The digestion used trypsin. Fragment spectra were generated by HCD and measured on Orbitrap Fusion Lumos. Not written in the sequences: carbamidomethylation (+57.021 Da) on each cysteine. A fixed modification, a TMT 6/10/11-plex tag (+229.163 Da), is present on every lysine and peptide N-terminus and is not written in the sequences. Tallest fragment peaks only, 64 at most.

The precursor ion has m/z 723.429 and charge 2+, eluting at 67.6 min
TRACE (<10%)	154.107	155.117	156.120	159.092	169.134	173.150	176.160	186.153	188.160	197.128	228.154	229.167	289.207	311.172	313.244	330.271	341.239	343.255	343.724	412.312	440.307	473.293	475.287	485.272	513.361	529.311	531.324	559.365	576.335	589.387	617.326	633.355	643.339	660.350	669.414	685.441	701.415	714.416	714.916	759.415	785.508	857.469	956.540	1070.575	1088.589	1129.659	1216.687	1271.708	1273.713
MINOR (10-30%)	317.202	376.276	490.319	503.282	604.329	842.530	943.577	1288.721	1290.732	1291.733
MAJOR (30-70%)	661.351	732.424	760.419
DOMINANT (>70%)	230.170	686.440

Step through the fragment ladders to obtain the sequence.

The precursor ion at m/z 723.429 carries charge 2+, so its neutral mass is 1444.843 Da.

y fragments, read from the C-terminus, starting with one water and one proton (19.018):
y1 376.276: +357.258 = K(+229.16)
y2 490.319: +114.043 = N
y3 589.387: +99.068 = V
y4 686.440: +97.053 = P
y5 785.508: +99.068 = V
y6 842.530: +57.022 = G
y7 943.577: +101.047 = T
y8 1129.659: +186.082 = W
From the final y ion to the full peptide (MH+): 316.19 = S with the terminal +229.16

b ladder (N-terminus first), start = proton (1.007):
b1 317.202: +316.195 = S with the terminal +229.16
b2 503.282: +186.080 = W
b3 604.329: +101.047 = T
b4 661.351: +57.022 = G
b5 760.419: +99.068 = V
b6 857.469: +97.050 = P
b7 956.540: +99.071 = V
b8 1070.575: +114.035 = N
Step from the last b ion to MH+ less water: 357.27 = K(+229.16)

Spectrum assigned to SWTGVPVNK (calc. 1444.844 Da).

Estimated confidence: confident
Fragment matches: 159.092 imm W; 169.134 internal VP-CO; 197.128 internal VP; 230.170 intact tag; 289.207 a1+; 311.172 internal PVN; 317.202 b1+; 343.724 y4++; 376.276 y1+; 473.293 y2-NH3+; 475.287 a2+; 485.272 b2-H2O+; 490.319 y2+; 503.282 b2+; 576.335 a3+; 589.387 y3+; 604.329 b3+; 633.355 a4+; 643.339 b4-H2O+; 661.351 b4+; 669.414 y4-NH3+; 686.440 y4+; 714.916 p-NH3++; 732.424 a5+; 760.419 b5+; 785.508 y5+; 842.530 y6+; 857.469 b6+; 943.577 y7+; 956.540 b7+; 1070.575 b8+; 1129.659 y8+